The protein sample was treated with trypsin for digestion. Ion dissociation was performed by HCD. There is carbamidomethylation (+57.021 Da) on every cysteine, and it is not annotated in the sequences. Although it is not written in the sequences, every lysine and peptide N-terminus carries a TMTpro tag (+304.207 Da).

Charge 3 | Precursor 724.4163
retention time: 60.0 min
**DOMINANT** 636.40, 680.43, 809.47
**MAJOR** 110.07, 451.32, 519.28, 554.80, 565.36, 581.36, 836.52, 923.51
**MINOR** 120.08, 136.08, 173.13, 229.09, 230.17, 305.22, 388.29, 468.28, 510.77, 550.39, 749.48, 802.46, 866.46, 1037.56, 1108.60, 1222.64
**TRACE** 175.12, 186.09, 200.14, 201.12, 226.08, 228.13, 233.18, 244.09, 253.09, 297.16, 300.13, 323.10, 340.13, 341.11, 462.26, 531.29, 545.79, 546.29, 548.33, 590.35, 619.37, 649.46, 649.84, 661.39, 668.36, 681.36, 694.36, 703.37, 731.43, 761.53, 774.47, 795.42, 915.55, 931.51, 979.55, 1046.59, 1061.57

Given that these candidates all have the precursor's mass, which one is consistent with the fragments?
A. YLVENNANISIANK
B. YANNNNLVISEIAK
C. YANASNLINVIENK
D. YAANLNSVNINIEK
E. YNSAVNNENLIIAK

Option A.

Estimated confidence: confident
Labelled peaks: 136.08 (imm(Y)) | 173.13 (int IS-CO) | 186.09 (int NA) | 200.14 (int NI-CO) | 201.12 (int IS) | 226.08 (int EN-H2O) | 228.13 (int NI) | 229.09 (int NN) | 244.09 (int EN) | 300.13 (int NNA) | 305.22 (whole tag) | 451.32 (y1) | 468.28 (b1) | 548.33 (y2-NH3) | 565.36 (y2) | 581.36 (b2) | 619.37 (y3-NH3) | 636.40 (y3) | 680.43 (b3) | 749.48 (y4) | 809.47 (b4) | 836.52 (y5) | 923.51 (b5) | 1037.56 (b6) | 1108.60 (b7) | 1222.64 (b8)